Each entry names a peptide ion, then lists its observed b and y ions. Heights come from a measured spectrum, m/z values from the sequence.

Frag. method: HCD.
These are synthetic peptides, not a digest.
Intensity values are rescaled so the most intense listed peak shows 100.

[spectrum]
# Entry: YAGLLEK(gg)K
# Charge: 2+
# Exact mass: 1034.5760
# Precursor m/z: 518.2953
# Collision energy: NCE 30
147.11, 5% y1 / 235.11, 40% b2 / 292.13, 32% b3 / 316.19, 1% y4^2+ / 372.73, 2% y5^2+ /
389.25, 22% y2 / 401.25, 3% y6^2+ / 405.21, 9% b4 / 436.76, 3% y7^2+ / 518.29, 35% y3 /
631.38, 51% y4 / 744.46, 14% y5 / 801.48, 100% y6 / 872.52, 35% y7

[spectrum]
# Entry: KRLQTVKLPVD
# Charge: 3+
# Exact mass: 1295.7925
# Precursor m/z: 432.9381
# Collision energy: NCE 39
134.04, 71% y1 / 199.65, 11% b3^2+ / 233.11, 12% y2 / 263.68, 5% b4^2+ / 285.20, 6% b2 /
314.20, 3% b5^2+ / 330.17, 38% y3 / 363.73, 6% b6^2+ / 398.29, 14% b3 / 427.78, 35% b7^2+ /
443.25, 5% y4 / 484.32, 55% b8^2+ / 526.35, 14% b4 / 532.85, 5% b9^2+ / 571.34, 5% y5 /
627.39, 17% b5 / 726.46, 100% b6 / 854.56, 36% b7 / 967.64, 6% b8

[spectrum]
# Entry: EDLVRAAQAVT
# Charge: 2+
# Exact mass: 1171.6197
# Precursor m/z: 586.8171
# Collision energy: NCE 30
120.07, 18% y1 / 219.13, 11% y2 / 245.08, 23% b2 / 358.16, 8% b3 / 378.21, 4% b7^2+ /
442.24, 29% b8^2+ / 457.23, 2% b4 / 477.75, 23% b9^2+ / 527.29, 4% b10^2+ / 613.33, 5% b5 /
684.37, 5% b6 / 716.40, 5% y7 / 755.40, 13% b7 / 815.47, 5% y8 / 883.46, 27% b8 /
928.56, 3% y9 / 954.50, 100% b9 / 1053.57, 12% b10

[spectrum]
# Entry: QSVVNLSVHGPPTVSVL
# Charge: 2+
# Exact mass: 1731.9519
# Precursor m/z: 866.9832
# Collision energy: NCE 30
132.10, 5% y1 / 216.10, 94% b2 / 231.17, 37% y2 / 315.17, 100% b3 / 318.20, 8% y3 /
414.23, 34% b4 / 528.28, 10% b5 / 559.80, 9% b11^2+ / 608.33, 10% b12^2+ / 658.85, 18% b13^2+ /
708.39, 9% b14^2+ / 712.42, 45% y7 / 751.90, 21% b15^2+ / 769.45, 25% y8 / 906.50, 34% y9 /
964.52, 9% b9 / 1021.54, 13% b10 / 1092.60, 35% y11 / 1205.69, 21% y12 / 1319.73, 51% y13 /
1415.76, 12% b14 / 1418.80, 33% y14 / 1517.87, 12% y15

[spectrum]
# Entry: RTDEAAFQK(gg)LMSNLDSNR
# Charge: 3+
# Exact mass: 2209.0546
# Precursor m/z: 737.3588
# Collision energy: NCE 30
175.12, 5% y1 / 289.16, 2% y2 / 322.65, 2% b6^2+ / 373.18, 6% b3 / 376.19, 17% y3 /
396.19, 2% b7^2+ / 491.22, 13% y4 / 502.23, 5% b4 / 573.26, 14% b5 / 581.29, 15% b9^2+ /
604.30, 13% y5 / 637.83, 6% b10^2+ / 644.30, 43% b6 / 646.32, 6% y10^2+ / 703.35, 4% b11^2+ /
718.35, 21% y6 / 783.89, 2% y12^2+ / 791.37, 39% b7 / 805.38, 59% y7 / 919.43, 54% b8 /
936.42, 100% y8 / 1049.50, 40% y9 / 1161.56, 5% b9 / 1291.64, 7% y10

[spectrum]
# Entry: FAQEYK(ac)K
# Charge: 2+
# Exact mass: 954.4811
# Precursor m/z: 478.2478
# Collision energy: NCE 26
147.11, 15% y1 / 219.11, 58% b2 / 317.22, 23% y2 / 347.17, 12% b3 / 369.20, 23% y5^2+ /
404.71, 9% y6^2+ / 476.21, 5% b4 / 480.28, 40% y3 / 609.32, 59% y4 / 639.28, 1% b5 /
737.38, 100% y5 / 808.42, 67% y6

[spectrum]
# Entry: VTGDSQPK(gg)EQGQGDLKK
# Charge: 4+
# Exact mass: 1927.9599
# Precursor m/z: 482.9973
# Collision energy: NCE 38
147.11, 17% y1 / 194.65, 2% y3^2+ / 201.12, 23% b2 / 258.14, 1% b3 / 275.21, 24% y2 /
280.67, 2% y5^2+ / 373.17, 9% b4 / 373.21, 2% y7^2+ / 388.29, 27% y3 / 460.20, 6% b5 /
503.32, 5% y4 / 560.34, 33% y5 / 588.26, 2% b6 / 622.83, 9% y10^2+ / 671.36, 100% y11^2+ /
685.32, 2% b7 / 688.40, 7% y6 / 745.42, 33% y7 / 873.48, 8% y8 / 1002.52, 21% y9 /
1244.66, 5% y10 / 1341.71, 10% y11

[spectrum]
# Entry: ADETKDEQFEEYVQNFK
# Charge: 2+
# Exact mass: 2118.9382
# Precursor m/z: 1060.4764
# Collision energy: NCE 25
294.18, 43% y2 / 316.11, 14% b3 / 408.22, 71% y3 / 417.16, 43% b4 / 536.28, 100% y4 /
545.26, 14% b5 / 635.35, 57% y5 / 660.28, 57% b6 / 789.33, 57% b7 / 798.41, 57% y6 /
852.40, 57% y13^2+ / 902.92, 86% y14^2+ / 917.38, 43% b8 / 927.46, 43% y7 / 967.44, 86% y15^2+ /
987.42, 29% b16^2+ / 1056.50, 57% y8 / 1064.45, 29% b9 / 1193.50, 29% b10 / 1203.57, 71% y9 /
1322.54, 43% b11 / 1331.63, 43% y10 / 1460.67, 29% y11 / 1485.60, 29% b12 / 1575.70, 71% y12 /
1584.67, 43% b13 / 1712.73, 14% b14

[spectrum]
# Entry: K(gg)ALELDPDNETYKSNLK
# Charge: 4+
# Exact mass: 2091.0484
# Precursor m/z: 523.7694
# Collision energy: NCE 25
147.11, 2% y1 / 314.18, 5% b2 / 392.71, 4% b6^2+ / 427.27, 8% b3 / 436.89, 49% y11^3+ /
461.27, 2% y4 / 475.23, 4% y12^3+ / 548.79, 4% y9^2+ / 556.31, 30% b4 / 589.37, 2% y5 /
606.30, 6% y10^2+ / 654.83, 100% y11^2+ / 669.39, 12% b5 / 712.34, 16% y12^2+ / 752.43, 1% y6 /
768.88, 6% y13^2+ / 784.42, 10% b6 / 833.40, 3% y14^2+ / 853.48, 1% y7